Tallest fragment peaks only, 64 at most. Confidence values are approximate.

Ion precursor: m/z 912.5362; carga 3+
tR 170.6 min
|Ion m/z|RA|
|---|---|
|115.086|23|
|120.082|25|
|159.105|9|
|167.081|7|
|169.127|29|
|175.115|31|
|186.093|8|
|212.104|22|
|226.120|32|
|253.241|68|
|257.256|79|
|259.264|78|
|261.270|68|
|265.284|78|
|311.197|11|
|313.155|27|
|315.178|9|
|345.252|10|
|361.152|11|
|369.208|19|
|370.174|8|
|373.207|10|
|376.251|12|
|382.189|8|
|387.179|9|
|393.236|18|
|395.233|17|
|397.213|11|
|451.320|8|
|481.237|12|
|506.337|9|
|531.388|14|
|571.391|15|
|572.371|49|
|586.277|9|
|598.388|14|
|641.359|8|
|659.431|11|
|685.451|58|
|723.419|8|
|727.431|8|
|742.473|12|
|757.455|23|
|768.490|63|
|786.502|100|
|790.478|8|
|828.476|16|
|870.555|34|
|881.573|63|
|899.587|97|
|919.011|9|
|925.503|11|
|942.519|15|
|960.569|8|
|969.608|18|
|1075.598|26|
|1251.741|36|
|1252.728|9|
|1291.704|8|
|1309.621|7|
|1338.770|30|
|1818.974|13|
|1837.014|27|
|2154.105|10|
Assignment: (tmtpro)-APVITIPQSSVSPNAVIADLGLIR (90%)
Monoisotopic mass: 2734.5918 Da; Precursor error: -1.8 ppm; Intensity explained: 41%; Bond coverage: 10 of 23; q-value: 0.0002; Observed mass: 2734.587 Da
Ions assigned:
* 571.391 = y5+
* 757.455 = y7+
* 969.608 = y9+
* 1251.741 = y12+
* 1338.770 = y13+
* 1837.014 = y18+
* 919.011 = y18++
* 376.251 = b1+
* 572.371 = b3+
* 685.451 = b4+
* 786.502 = b5+
* 899.587 = b6+
* 768.490 = b5-H2O+
* 881.573 = b6-H2O+
* 212.104 = internal PN
* 226.120 = internal PQ
* 370.174 = internal SPNA

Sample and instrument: Origin (species): Cricetulus griseus. The sample: run type: fraction series; strain: CHO-K1 GS; material: cells; extract: tryptic peptides, high pH reversed-phase fraction; fraction: fraction 4. Digestion was done with trypsin. Which instrument? timsTOF Pro.